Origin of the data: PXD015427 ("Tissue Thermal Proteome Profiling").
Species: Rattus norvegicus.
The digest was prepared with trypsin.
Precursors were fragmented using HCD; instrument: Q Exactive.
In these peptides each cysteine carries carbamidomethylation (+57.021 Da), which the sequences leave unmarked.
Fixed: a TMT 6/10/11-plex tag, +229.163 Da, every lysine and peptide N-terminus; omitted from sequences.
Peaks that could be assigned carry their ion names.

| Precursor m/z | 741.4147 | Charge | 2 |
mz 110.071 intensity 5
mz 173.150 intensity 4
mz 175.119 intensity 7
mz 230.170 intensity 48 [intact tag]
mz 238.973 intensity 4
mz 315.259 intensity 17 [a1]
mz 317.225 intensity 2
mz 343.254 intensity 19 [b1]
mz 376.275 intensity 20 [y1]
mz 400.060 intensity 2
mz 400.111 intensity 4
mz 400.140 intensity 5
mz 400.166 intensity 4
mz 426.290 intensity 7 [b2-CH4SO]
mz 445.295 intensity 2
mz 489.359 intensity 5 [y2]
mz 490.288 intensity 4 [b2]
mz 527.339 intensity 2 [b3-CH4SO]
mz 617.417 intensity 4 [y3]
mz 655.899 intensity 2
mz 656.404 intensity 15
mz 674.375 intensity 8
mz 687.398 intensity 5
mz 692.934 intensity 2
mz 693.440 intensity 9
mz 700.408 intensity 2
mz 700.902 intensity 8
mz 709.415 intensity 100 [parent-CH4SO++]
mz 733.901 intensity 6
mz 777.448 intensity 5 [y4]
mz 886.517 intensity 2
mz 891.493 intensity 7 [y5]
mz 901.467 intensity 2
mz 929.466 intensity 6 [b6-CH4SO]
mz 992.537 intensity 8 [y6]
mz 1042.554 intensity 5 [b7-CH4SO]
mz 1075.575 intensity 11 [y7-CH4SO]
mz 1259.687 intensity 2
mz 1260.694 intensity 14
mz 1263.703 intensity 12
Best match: LM[+15.9949]TNCQIK, 99%
Modifications: oxidation on M2
Precursor error: +0.1 ppm
Share of listed intensity explained: 67%
Bonds covered: 7 of 7
Protein match: DNA helicase B (Helb, D4AAN8)